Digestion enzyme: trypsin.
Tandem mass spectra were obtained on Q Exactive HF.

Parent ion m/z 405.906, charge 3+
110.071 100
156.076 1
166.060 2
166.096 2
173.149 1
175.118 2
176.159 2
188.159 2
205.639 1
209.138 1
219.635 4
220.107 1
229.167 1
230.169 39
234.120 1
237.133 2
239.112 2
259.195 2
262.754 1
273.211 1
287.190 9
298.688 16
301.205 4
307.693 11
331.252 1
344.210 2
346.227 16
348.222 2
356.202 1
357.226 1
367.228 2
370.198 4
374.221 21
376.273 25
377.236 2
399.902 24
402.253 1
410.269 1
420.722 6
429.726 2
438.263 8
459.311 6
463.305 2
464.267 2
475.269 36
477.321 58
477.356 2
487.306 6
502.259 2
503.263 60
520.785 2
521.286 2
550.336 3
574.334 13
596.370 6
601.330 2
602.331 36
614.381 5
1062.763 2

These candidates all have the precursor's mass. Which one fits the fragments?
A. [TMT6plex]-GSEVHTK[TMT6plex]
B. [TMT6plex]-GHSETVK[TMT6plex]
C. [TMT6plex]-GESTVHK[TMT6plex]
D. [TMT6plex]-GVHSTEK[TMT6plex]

Option A. Match counts for b and y ions: 11 for A, 3 for B, 5 for C and 4 for D.

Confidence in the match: 0.99
Explained peaks:
mz,ion
110.071,imm H
209.138,VH-CO internal
230.169,whole tag
237.133,VH internal
239.112,HT internal
259.195,a1+
287.190,b1+
298.688,y3-H2O++
307.693,y3++
346.227,a2+
348.222,y4-H2O++
357.226,y4++
370.198,b5++
374.221,b2+
376.273,y1+
399.902,parent-H2O+++
420.722,b6++
459.311,y2-H2O+
475.269,a3+
477.321,y2+
503.263,b3+
574.334,a4+
596.370,y3-H2O+
602.331,b4+
614.381,y3+